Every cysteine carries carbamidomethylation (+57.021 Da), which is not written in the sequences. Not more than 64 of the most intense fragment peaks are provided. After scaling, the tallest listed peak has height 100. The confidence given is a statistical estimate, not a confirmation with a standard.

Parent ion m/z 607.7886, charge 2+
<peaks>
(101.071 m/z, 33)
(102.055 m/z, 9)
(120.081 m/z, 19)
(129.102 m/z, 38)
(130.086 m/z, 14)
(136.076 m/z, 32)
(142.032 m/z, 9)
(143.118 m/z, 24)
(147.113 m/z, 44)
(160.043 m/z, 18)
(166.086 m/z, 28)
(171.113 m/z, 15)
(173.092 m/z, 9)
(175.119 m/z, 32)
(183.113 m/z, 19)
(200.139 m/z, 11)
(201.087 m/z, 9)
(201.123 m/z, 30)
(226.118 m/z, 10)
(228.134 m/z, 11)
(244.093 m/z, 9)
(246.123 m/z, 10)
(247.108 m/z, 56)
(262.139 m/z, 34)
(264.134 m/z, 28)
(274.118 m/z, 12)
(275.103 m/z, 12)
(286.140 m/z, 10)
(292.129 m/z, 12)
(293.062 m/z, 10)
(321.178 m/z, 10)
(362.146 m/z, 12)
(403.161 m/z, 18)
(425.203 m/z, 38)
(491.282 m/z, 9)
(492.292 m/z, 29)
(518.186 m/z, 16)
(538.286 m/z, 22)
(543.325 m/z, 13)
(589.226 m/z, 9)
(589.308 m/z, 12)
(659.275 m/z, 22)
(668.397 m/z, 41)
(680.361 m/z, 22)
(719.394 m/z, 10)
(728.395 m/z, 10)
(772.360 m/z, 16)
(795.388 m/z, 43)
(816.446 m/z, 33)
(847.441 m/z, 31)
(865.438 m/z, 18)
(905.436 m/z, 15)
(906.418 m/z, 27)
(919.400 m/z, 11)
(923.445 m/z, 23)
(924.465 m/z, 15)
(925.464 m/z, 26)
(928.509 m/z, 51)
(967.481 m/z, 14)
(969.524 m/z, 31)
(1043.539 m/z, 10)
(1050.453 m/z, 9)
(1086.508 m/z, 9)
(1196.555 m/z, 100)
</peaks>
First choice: QYQDAALYDK [almost certain]
Modified residues: none | Calculated monoisotopic mass: 1213.5615 Da | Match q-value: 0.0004 | Residues whose order the peaks leave open: none
Annotation:
- y1, 147.113
- y2, 262.139
- y3, 425.203
- y4, 538.286
- y6, 680.361
- y7, 795.388
- y8, 923.445
- y9, 1086.508
- b2, 292.129
- y1-H2O, 129.102
- y1-NH3, 130.086
- y8-H2O, 905.436
- y8-NH3, 906.418
- b2-H2O, 274.118
- b2-NH3, 275.103
- b3-NH3, 403.161
- b4-NH3, 518.186
- b5-NH3, 589.226
- b6-H2O, 659.275
- b7-H2O, 772.360
- b9-H2O, 1050.453
- a1, 101.071
- a2, 264.134
- Y immonium, 136.076

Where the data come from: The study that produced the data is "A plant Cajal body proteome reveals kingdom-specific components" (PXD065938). organism=Nicotiana benthamiana. Sample conditions: material: leaf nuclear fractions and isolated Cajal bodies; extract: fluorescence-activated sorted nuclei and particles, crosslink reversed; method: label-free, Orbitrap Exploris 480, top20 HCD; pooled peak list. The proteins were cleaved with trypsin. Multiply charged fragments may be listed at their singly charged m/z, since the data were charge-deconvoluted.